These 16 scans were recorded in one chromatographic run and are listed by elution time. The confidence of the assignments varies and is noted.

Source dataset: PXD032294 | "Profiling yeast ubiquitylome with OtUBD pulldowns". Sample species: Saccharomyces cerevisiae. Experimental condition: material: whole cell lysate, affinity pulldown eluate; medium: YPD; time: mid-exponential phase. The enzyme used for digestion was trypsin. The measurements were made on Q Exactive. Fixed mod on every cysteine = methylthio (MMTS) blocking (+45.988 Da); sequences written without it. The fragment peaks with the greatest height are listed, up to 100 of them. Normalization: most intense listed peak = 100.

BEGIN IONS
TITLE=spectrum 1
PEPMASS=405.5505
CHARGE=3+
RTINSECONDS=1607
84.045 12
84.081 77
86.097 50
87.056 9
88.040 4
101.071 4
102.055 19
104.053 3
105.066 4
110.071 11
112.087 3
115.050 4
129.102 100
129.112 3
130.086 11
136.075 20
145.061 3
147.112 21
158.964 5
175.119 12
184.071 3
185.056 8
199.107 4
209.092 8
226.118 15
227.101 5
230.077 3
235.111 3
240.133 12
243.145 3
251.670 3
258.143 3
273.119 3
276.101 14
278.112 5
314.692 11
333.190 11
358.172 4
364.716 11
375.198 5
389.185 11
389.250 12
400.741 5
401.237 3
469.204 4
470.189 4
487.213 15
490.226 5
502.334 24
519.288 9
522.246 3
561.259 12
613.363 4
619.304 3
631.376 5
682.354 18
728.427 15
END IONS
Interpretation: NN[+0.9840]KEPELNKK [more likely than not] / N[+0.9840]NKEPELNKK [less likely]
Too few site-determining ions to place the modification firmly.
Protein: FACT complex subunit SPT16 (SPT16, P32558) | Species: Saccharomyces cerevisiae | Precursor neutral mass: 1213.630 Da
Interpreted peaks for the first candidate: 147.11 is y1, 389.25 is y3, 502.33 is y4, 251.67 is y4(2+), 631.38 is y5, 728.43 is y6, 364.72 is y6(2+), 230.08 is b2, 358.17 is b3, 487.21 is b4, 129.10 is y1-18, 130.09 is y1-17, 613.36 is y5-18, 469.20 is b4-18, 470.19 is b4-17, 87.06 is a1, 84.05 is imm(E-18), 84.08 is imm(K-17), 86.10 is imm(L/I), 102.06 is imm(E)

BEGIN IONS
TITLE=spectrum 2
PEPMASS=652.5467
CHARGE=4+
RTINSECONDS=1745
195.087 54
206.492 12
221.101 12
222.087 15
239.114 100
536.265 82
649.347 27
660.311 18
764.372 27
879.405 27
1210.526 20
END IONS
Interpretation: THGLNHQNKNHNDDTDDLSNSTK isolated at M+2 [highly likely]
Modifications: none | Elemental formula: C103H161N37O43 | Cleavages seen: 7 of 22 | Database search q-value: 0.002 | Protein: DNA-binding protein REB1 (REB1, P21538) | Species: Saccharomyces cerevisiae | Precursor neutral mass: 2606.158 Da (M+2 peak) | Stretches of unproven order: T1-H2, G3-H6, Q7-N12, D13-T15, S19-K23
Interpreted peaks: 536.27 is y5, 649.35 is y6, 764.37 is y7, 879.41 is y8, 1210.53 is y11, 239.11 is b2, 660.31 is b6, 221.10 is b2-18, 195.09 is internal HG

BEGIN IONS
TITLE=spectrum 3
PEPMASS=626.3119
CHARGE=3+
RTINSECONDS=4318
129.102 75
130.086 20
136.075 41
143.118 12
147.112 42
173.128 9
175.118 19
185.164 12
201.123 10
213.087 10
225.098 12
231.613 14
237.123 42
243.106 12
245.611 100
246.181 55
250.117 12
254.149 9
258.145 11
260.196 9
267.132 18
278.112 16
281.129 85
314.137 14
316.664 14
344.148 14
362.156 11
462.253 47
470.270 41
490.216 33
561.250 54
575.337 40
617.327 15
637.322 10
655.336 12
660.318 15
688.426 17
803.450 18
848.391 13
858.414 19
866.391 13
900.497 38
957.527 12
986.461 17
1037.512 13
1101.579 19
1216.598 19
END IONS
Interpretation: HSHQAVN[+0.9840]GSGPDLITDVK isolated at M+1 [highly likely]
Modifications: deamidation on N7 | Elemental formula: C79H126N24O29 | Cleavages seen: 14 of 17 | Protein: Multiple RNA-binding domain-containing protein 1 (MRD1, Q06106) | Species: Saccharomyces cerevisiae | Precursor neutral mass: 1875.914 Da (M+1 peak) | Stretches of unproven order: H1-S2, G8-S9, T15-D16
Interpreted peaks: 147.11 is y1, 246.18 is y2, 462.25 is y4, 575.34 is y5, 688.43 is y6, 803.45 is y7, 900.50 is y8, 957.53 is y9, 1101.58 is y11, 1216.60 is y12, 225.10 is b2, 362.16 is b3, 490.22 is b4, 245.61 is b4(2+), 561.25 is b5, 281.13 is b5(2+), 660.32 is b6, 129.10 is y1-18, 130.09 is y1-17, 344.15 is b3-18, 213.09 is internal PD

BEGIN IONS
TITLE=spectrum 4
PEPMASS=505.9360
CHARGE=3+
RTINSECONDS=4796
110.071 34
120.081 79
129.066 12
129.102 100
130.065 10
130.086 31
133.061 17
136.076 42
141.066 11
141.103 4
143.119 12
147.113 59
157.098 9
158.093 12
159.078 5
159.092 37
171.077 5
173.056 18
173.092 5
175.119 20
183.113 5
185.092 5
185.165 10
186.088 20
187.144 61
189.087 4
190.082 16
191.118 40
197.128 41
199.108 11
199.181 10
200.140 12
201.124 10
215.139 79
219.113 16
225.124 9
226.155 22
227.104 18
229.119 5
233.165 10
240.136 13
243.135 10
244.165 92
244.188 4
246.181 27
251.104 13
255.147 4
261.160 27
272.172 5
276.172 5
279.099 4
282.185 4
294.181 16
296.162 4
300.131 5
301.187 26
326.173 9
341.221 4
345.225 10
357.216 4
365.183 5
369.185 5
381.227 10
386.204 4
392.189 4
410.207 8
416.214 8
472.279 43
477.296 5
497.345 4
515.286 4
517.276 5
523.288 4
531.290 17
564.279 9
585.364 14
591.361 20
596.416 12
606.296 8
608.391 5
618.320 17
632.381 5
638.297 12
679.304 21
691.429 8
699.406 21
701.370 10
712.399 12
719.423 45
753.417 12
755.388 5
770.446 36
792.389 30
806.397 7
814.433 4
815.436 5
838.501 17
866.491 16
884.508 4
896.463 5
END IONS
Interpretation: TIEKVDQWVGDPK isolated at M+1 [almost certain]
Modifications: none | Elemental formula: C68H107N17O22 | Cleavages seen: 7 of 12 | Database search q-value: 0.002 | Protein: Choline kinase (CKI1, P20485) | Species: Saccharomyces cerevisiae | Precursor neutral mass: 1514.786 Da (M+1 peak) | Stretches of unproven order: T1-I2, E3-K4, V5-Q7, G10-D11
Interpreted peaks: 147.11 is y1, 244.17 is y2, 416.21 is y4, 515.29 is y5, 701.37 is y6, 215.14 is b2, 472.28 is b4, 814.43 is b7, 129.10 is y1-18, 130.09 is y1-17, 226.16 is y2-18, 197.13 is b2-18, 326.17 is b3-18, 187.14 is a2, 357.22 is internal EKV, 159.09 is imm(W), 815.44 is b7+i

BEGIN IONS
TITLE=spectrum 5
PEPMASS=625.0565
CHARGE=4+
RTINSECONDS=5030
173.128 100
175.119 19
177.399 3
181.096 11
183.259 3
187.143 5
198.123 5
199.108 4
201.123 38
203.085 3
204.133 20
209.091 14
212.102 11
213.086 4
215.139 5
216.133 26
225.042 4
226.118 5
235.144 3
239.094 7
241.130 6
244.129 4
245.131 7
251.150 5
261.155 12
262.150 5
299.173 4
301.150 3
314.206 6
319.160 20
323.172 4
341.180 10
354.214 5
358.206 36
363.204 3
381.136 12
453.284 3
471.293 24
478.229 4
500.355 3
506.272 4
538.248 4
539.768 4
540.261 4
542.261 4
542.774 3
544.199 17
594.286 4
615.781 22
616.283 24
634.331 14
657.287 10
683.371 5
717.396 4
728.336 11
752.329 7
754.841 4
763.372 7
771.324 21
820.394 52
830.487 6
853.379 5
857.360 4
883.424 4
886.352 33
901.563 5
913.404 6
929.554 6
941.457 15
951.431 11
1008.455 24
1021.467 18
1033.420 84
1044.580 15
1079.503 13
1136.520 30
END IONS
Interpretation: SLLMATNKEDSLDHGSNPDLPNK isolated at M+1 [highly likely]
Modifications: none | Elemental formula: C104H170N30O39S | Cleavages seen: 10 of 22 | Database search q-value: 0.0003 | Protein: Twinfilin-1 (TWF1, P53250) | Species: Saccharomyces cerevisiae | Precursor neutral mass: 2496.197 Da (M+1 peak) | Stretches of unproven order: S1-L2, M4-N7, K8-E9, D10-D13, G15-N17, P18-D19, N22-K23
Interpreted peaks: 261.16 is y2, 358.21 is y3, 471.29 is y4, 683.37 is y6, 941.46 is y9, 539.77 is y10(2+), 754.84 is y14(2+), 883.42 is y16(2+), 728.34 is y20(3+), 201.12 is b2, 314.21 is b3, 244.13 is y2-17, 341.18 is y3-17, 173.13 is a2

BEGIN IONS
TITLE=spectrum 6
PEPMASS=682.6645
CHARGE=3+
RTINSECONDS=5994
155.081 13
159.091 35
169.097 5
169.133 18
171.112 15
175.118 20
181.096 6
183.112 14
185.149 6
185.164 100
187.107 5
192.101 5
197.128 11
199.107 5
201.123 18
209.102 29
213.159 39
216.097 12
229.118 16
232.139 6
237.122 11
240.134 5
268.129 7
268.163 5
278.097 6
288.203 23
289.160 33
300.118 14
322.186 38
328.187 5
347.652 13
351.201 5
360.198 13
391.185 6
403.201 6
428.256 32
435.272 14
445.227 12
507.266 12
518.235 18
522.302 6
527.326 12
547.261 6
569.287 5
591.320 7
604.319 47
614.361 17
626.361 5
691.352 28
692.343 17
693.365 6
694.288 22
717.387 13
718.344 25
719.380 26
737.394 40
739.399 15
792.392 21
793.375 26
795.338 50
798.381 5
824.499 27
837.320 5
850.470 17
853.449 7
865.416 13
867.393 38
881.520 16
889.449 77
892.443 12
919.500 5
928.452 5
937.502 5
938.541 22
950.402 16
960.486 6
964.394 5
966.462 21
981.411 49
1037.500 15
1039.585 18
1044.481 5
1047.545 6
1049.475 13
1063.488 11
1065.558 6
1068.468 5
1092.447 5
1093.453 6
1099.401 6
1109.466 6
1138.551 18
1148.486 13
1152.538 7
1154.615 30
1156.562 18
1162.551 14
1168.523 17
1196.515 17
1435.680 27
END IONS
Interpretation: AHLISSQLSQWNYN[+0.9840]NNR [more likely than not] / AHLISSQLSQWNYNN[+0.9840]NR [less likely]
Too few site-determining ions to place the modification firmly.
Protein: Mitofusin FZO1 (FZO1, P38297) | Species: Saccharomyces cerevisiae | Precursor neutral mass: 2044.972 Da
Interpreted peaks for the first candidate: 175.12 is y1, 289.16 is y2, 403.20 is y3, 518.24 is y4, 795.34 is y6, 981.41 is y7, 1109.47 is y8, 1196.52 is y9, 209.10 is b2, 322.19 is b3, 435.27 is b4, 522.30 is b5, 737.39 is b7, 850.47 is b8, 937.50 is b9, 1065.56 is b10, 964.39 is y7-17, 1092.45 is y8-17, 591.32 is b6-18, 719.38 is b7-18, 360.20 is b7-18(2+), 919.50 is b9-18, 1047.55 is b10-18, 159.09 is imm(W), 1093.45 is y8-17+i

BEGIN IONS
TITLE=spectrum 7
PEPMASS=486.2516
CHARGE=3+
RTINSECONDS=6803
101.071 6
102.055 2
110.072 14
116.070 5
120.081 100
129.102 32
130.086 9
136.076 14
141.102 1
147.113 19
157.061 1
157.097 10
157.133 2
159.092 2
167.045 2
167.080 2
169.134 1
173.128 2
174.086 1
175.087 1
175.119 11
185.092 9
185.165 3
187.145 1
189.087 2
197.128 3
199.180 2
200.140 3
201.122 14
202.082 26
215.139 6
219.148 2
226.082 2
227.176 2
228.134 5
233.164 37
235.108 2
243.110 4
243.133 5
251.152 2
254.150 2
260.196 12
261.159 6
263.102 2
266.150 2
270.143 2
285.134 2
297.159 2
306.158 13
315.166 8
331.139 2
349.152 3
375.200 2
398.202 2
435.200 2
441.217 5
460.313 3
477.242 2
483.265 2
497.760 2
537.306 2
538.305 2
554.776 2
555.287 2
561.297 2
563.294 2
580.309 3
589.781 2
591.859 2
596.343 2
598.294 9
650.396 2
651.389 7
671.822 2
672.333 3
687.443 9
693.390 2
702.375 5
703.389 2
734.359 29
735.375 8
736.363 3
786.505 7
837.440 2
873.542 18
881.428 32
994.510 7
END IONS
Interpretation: LFSNLFGNKEMR isolated at M+1 [almost certain]
Modifications: none | Elemental formula: C65H102N18O18S | Cleavages seen: 10 of 11 | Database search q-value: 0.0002 | Precursor neutral mass: 1455.733 Da (M+1 peak) | Stretches of unproven order: G7-N8
Interpreted peaks: 175.12 is y1, 306.16 is y2, 435.20 is y3, 563.29 is y4, 734.36 is y6, 881.43 is y7, 441.22 is y7(2+), 994.51 is y8, 497.76 is y8(2+), 554.78 is y9(2+), 598.29 is y10(2+), 671.82 is y11(2+), 261.16 is b2, 589.78 is y10-17(2+), 233.16 is a2, 174.09 is internal SN-28, 200.14 is internal NL-28, 202.08 is internal SN, 228.13 is internal NL, 235.11 is internal FS, 315.17 is internal SNL, 331.14 is internal FSN-18, 349.15 is internal FSN, 375.20 is internal NLF, 102.06 is imm(E), 120.08 is imm(F)

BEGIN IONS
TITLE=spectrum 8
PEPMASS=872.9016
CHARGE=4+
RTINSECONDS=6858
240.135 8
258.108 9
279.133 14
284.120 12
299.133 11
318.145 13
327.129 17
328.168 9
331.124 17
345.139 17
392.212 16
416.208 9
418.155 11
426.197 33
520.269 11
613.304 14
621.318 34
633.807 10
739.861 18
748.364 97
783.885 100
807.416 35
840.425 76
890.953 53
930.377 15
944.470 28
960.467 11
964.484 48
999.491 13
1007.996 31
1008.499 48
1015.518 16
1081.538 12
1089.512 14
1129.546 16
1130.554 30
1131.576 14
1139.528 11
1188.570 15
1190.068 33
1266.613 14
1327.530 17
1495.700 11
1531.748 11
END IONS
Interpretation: AAN[+0.9840]SVSQDSSYTDFSFTIAGTAHNAHSVTQSASK [highly likely]
Modifications: deamidation on N3 | Elemental formula: C147H222N42O57 | Precursor error: +0.3 ppm | Cleavages seen: 17 of 33 | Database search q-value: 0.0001 | Protein: Multifunctional protein URA2 (URA2, P07259) | Species: Saccharomyces cerevisiae | Precursor neutral mass: 3487.577 Da | Stretches of unproven order: A1-N3, V5-D13, G20-A22, S27-V28, S31-K34
Interpreted peaks: 392.21 is y4, 520.27 is y5, 621.32 is y6, 807.42 is y8, 944.47 is y9, 1015.52 is y10, 1129.55 is y11, 1266.61 is y12, 633.81 is y12(2+), 1495.70 is y15, 748.36 is y15(2+), 783.89 is y16(2+), 840.43 is y17(2+), 890.95 is y18(2+), 964.48 is y19(2+), 1008.00 is y20(2+), 1081.54 is y21(2+), 258.11 is b3, 345.14 is b4, 1327.53 is b13, 739.86 is y15-17(2+), 999.49 is y20-17(2+), 327.13 is b4-18, 426.20 is b5-18, 930.38 is b10-18, 331.12 is internal SQD, 418.16 is internal SQDS, 1008.50 is y20(2+)+i

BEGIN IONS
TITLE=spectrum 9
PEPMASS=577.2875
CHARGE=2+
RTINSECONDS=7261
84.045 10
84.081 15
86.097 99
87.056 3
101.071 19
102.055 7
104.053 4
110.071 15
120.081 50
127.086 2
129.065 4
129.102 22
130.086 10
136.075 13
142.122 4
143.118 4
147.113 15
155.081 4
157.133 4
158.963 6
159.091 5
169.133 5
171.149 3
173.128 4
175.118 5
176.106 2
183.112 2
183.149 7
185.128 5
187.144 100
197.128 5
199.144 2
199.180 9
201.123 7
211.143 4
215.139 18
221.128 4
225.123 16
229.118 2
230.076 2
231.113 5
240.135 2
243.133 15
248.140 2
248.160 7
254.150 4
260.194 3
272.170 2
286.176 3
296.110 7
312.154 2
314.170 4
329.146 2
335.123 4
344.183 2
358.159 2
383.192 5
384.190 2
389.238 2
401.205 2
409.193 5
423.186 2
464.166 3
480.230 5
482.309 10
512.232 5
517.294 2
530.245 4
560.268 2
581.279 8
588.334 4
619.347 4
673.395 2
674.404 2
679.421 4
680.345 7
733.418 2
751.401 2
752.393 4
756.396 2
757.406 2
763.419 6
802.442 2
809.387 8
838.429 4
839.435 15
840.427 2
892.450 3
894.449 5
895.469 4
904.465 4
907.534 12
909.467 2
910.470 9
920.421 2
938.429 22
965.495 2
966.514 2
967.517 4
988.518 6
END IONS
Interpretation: TIEEVTALCK isolated at M+1 [almost certain]
Modifications: only the fixed ones | Elemental formula: C48H85N11O17S2 | Cleavages seen: 8 of 9 | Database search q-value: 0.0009 | Protein: Phosphoribomutase (PRM15, Q03262) | Species: Saccharomyces cerevisiae | Precursor neutral mass: 1152.560 Da (M+1 peak) | Stretches of unproven order: T1-I2
Interpreted peaks: 147.11 is y1, 296.11 is y2, 409.19 is y3, 480.23 is y4, 581.28 is y5, 680.35 is y6, 809.39 is y7, 938.43 is y8, 215.14 is b2, 344.18 is b3, 129.10 is y1-18, 130.09 is y1-17, 920.42 is y8-18, 197.13 is b2-18, 187.14 is a2, 157.13 is internal AL-28, 173.13 is internal VT-28, 183.11 is internal VT-18, 185.13 is internal AL, 201.12 is internal VT, 225.12 is internal IE-18, 229.12 is internal EV, 243.13 is internal IE, 286.18 is internal TAL, 358.16 is internal EEV, 401.21 is internal EVTA, 84.05 is imm(E-18), 84.08 is imm(K-17), 86.10 is imm(L/I), 102.06 is imm(E)

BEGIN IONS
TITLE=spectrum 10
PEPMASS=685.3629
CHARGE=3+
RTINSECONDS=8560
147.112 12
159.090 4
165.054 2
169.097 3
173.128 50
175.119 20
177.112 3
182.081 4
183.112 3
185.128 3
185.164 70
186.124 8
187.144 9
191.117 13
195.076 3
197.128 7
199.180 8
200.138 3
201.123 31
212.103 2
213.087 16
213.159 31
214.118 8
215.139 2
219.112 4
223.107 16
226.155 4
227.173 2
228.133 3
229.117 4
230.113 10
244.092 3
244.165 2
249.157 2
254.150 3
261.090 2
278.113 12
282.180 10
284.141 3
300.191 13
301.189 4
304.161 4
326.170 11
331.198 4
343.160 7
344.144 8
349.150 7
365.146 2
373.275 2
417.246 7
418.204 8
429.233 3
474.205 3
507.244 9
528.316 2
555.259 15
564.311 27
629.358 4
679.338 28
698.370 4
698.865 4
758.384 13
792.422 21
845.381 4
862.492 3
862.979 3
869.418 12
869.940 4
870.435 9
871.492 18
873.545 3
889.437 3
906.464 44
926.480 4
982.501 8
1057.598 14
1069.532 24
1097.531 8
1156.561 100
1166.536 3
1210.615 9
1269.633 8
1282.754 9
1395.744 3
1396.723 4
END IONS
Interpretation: SLLDDIGKLDLSNIHNER isolated at M+2 [almost certain]
Modifications: none | Elemental formula: C87H146N26O31 | Cleavages seen: 12 of 17 | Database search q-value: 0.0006 | Protein: Protein FMP27, mitochondrial (FMP27, Q06179) | Species: Saccharomyces cerevisiae | Precursor neutral mass: 2053.067 Da (M+2 peak) | Stretches of unproven order: S1-L2, D5-I6, G7-K8, S12-I14
Interpreted peaks: 175.12 is y1, 304.16 is y2, 418.20 is y3, 555.26 is y4, 869.42 is y7, 982.50 is y8, 1097.53 is y9, 1210.62 is y10, 698.37 is y12(2+), 869.94 is y15(2+), 926.48 is y16(2+), 201.12 is b2, 429.23 is b4, 183.11 is b2-18, 173.13 is a2, 344.14 is internal LDD, 698.87 is y12(2+)+i, 870.44 is y15(2+)+i

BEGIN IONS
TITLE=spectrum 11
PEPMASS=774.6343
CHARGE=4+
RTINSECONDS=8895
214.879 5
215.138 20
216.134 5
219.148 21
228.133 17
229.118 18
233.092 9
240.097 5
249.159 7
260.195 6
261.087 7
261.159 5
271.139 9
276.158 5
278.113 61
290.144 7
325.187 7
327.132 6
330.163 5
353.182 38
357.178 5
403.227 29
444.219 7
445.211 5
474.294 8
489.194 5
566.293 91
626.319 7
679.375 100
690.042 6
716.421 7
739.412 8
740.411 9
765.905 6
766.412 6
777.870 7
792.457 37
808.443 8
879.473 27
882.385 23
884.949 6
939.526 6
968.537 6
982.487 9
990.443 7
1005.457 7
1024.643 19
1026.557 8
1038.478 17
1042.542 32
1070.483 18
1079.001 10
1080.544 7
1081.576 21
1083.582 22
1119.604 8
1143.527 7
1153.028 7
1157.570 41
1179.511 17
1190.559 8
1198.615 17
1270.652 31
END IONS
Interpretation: TLYDKVFDAHVVHQDEN[+0.9840]GSFLLYIDR [highly likely]
Modifications: deamidation on N17 | Elemental formula: C141H207N35O44 | Precursor error: +1.4 ppm | Cleavages seen: 11 of 25 | Protein: 3-isopropylmalate dehydratase (LEU1, P07264) | Species: Saccharomyces cerevisiae | Precursor neutral mass: 3094.508 Da | Stretches of unproven order: T1-L2, Y3-D8, A9-E16, D25-R26
Interpreted peaks: 290.14 is y2, 403.23 is y3, 566.29 is y4, 679.38 is y5, 792.46 is y6, 939.53 is y7, 1026.56 is y8, 1083.58 is y9, 1198.62 is y10, 215.14 is b2, 982.49 is b8, 1079.00 is b19(2+), 1070.48 is b19-17(2+), 1143.53 is b20-18(2+)

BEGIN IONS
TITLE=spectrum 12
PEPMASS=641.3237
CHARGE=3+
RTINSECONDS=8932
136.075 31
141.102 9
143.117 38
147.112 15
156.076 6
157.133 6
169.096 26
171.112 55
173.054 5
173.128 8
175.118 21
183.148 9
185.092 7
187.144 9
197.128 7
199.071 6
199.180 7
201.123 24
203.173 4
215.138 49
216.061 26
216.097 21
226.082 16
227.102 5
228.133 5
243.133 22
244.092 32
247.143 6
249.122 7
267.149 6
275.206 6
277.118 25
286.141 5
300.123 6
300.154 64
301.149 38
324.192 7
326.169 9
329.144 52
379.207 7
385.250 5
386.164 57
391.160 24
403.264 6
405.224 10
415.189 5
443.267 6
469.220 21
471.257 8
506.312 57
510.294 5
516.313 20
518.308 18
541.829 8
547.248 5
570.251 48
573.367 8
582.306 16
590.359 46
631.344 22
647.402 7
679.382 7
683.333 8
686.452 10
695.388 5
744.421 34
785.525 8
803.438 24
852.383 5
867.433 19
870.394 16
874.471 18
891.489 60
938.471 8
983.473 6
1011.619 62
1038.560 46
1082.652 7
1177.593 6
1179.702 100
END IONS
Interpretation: LQHIQTCLAGDLLFM[+15.9949]R isolated at M+1 [highly likely]
Modifications: oxidation on M15 | Elemental formula: C83H137N23O23S3 | Cleavages seen: 8 of 15 | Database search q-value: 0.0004 | Precursor neutral mass: 1920.949 Da (M+1 peak) | Stretches of unproven order: L1-H3, I4-C7, G10-D11, F14-M15
Interpreted peaks: 175.12 is y1, 469.22 is y3, 582.31 is y4, 695.39 is y5, 867.43 is y7, 938.47 is y8, 379.21 is b3, 870.39 is b7, 983.47 is b8, 405.22 is y3-64, 518.31 is y4-64, 803.44 is y7-64, 874.47 is y8-64, 852.38 is b7-18

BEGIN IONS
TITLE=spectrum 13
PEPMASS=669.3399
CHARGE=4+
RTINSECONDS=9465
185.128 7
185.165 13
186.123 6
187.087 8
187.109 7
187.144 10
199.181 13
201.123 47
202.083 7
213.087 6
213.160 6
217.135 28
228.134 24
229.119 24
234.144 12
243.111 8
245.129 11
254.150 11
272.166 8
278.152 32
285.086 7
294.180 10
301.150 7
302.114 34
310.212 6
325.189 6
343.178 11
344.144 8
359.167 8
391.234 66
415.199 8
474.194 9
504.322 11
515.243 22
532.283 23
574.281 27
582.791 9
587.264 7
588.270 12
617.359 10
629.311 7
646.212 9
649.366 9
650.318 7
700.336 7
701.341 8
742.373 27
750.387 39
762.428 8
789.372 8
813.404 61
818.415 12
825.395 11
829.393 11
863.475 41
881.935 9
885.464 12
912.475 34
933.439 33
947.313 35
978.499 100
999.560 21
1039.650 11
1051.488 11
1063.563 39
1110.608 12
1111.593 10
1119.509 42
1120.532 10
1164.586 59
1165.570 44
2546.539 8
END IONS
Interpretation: HMVFIGGAVLASIMADKDHM[+15.9949]WLSK isolated at M+1 [about even] / HMVFIGGAVLASIM[+15.9949]ADKDHMWLSK isolated at M+1 [less likely]
Too few site-determining ions to place the modification firmly.
Protein: Actin-related protein 2 (ARP2, P32381) | Species: Saccharomyces cerevisiae | Precursor neutral mass: 2673.330 Da (M+1 peak)
Interpreted peaks for the first candidate: 234.14 is y2, 588.27 is y9(2+), 789.37 is y13(2+), 515.24 is b4, 343.18 is b6(2+), 742.37 is b7, 813.40 is b8, 912.48 is b9

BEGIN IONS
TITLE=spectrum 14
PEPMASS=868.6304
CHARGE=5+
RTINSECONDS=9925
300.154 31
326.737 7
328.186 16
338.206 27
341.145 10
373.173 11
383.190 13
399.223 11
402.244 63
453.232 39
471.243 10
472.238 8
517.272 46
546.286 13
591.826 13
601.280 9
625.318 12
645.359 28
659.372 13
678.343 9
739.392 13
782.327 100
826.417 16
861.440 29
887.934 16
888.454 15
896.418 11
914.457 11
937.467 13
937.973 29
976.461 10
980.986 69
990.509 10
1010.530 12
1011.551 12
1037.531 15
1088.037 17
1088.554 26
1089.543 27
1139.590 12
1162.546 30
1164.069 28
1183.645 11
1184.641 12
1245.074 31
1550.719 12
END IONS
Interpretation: EILDATAEALSKPSPSLEYCTLSVDEALEKLDTDKN[+0.9840]GGLR [highly likely]
Modifications: deamidation on N36 | Elemental formula: C185H304N46O69S2 | Precursor error: +0.5 ppm | Cleavages seen: 14 of 39 | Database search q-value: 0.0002 | Protein: Calcium-transporting ATPase 1 (PMR1, P13586) | Species: Saccharomyces cerevisiae | Precursor neutral mass: 4338.116 Da | Stretches of unproven order: E1-D4, A5-A9, L10-Y19, D25-K30, T33-D34, G37-R40
Interpreted peaks: 402.24 is y4, 517.27 is y5, 645.36 is y6, 861.44 is y8, 976.46 is y9, 1089.54 is y10, 887.93 is y16(2+), 937.47 is y17(2+), 625.32 is y17(3+), 980.99 is y18(2+), 1037.53 is y19(2+), 1088.04 is y20(2+), 1162.55 is y21(2+), 471.24 is b4, 914.46 is b9, 338.21 is b3-18, 453.23 is b4-18, 896.42 is b9-18, 300.15 is internal LDA, 937.97 is y17(2+)+i

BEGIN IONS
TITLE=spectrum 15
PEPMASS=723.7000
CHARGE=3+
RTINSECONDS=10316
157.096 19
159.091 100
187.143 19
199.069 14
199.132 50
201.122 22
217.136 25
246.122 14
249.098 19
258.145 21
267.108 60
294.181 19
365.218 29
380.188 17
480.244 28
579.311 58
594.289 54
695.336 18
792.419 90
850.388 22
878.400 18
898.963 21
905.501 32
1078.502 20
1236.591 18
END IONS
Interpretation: GVTDDTGPLLSWINVVDAFK with a sodium ion in place of a proton (+21.982 Da); the site is not settled [highly likely]
Protein: Cys-Gly metallodipeptidase DUG1 (DUG1, P43616) | Species: Saccharomyces cerevisiae | Precursor neutral mass: 2168.078 Da
Interpreted peaks: 294.18 is y2, 365.22 is y3, 480.24 is y4, 579.31 is y5, 792.42 is y7, 905.50 is y8, 898.96 is y16(2+), 157.10 is b2, 258.15 is b3, 1078.50 is b11, 201.12 is internal VT, 159.09 is imm(W)

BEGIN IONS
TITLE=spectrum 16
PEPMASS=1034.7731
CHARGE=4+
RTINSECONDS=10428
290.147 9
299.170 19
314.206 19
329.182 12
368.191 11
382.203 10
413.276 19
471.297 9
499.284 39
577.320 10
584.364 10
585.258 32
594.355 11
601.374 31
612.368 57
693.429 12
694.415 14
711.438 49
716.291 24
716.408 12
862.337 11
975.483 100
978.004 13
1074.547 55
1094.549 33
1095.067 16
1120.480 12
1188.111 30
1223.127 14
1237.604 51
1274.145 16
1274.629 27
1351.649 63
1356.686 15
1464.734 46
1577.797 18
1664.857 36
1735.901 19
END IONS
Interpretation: VAQSLIVPTNTGNMYTASVYAAFASLLNYVGSDDLQGKR isolated at M+1 [less likely] / VAQSLIVPTNTGN[+0.9840]MYTASVYAAFASLLNYVGSDDLQGKR [less likely] / VAQSLIVPTN[+0.9840]TGNMYTASVYAAFASLLNYVGSDDLQGKR [less likely]
A deamidated peptide is hard to tell from a heavier isotope of the unmodified one.
Protein: Hydroxymethylglutaryl-CoA synthase (ERG13, P54839) | Species: Saccharomyces cerevisiae | Precursor neutral mass: 4135.063 Da (M+1 peak)
Interpreted peaks for the first candidate: 601.37 is y5, 716.41 is y6, 975.48 is y9, 1074.55 is y10, 1237.60 is y11, 1351.65 is y12, 1464.73 is y13, 1577.80 is y14, 1664.86 is y15, 1735.90 is y16, 1094.55 is y20(2+), 1223.13 is y23(2+), 299.17 is b3, 499.28 is b5, 612.37 is b6, 711.44 is b7, 368.19 is b4-18, 594.36 is b6-18, 693.43 is b7-18, 694.42 is b7-17, 290.15 is internal AAF, 314.21 is internal SLI, 329.18 is internal QSL, 413.28 is internal SLIV, 585.26 is internal PTNTGN